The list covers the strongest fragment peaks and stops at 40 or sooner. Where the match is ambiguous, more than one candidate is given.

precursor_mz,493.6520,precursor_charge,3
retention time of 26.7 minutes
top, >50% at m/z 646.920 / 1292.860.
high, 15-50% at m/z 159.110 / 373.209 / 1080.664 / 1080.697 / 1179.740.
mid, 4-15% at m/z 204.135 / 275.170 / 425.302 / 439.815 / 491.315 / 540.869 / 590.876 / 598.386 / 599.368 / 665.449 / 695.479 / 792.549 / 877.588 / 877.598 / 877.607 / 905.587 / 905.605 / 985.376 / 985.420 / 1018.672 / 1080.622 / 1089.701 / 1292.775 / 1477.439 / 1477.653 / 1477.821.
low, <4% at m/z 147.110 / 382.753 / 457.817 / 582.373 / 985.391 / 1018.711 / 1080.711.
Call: SVIVVLRNPLIAGK (prob. 99%)
Chemical formula: C68H123N19O17
Intensity explained: 56%
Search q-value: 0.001
Protein: Small nuclear ribonucleoprotein Sm D2 (SNRPD2, P62316)
Protein positions: 105-118
Precursor neutral mass: 1477.934 Da
Residues the ladder does not order: S1-V2, L6-N8, P9-I11
Labelled peaks: {"1292.860": "y12", "646.920": "y12 2+", "1179.740": "y11", "159.110": "a2", "1080.697": "y10", "275.170": "y3", "204.135": "y2", "491.315": "y9 2+", "540.869": "y10 2+", "598.386": "y6", "147.110": "y1"}

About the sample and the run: Derived from Homo sapiens. Sample details: run type: fraction series; strain: IHW09013; material: HLA-homozygous B lymphoblastoid cells; medium: RPMI with 15% fetal bovine serum and sodium pyruvate; extract: HLA-DQ-bound peptides (SPVL3 antibody affinity eluate); fraction: RP-HPLC fraction 26. Digestion enzyme: none used. The peptides were measured on TripleTOF 5600.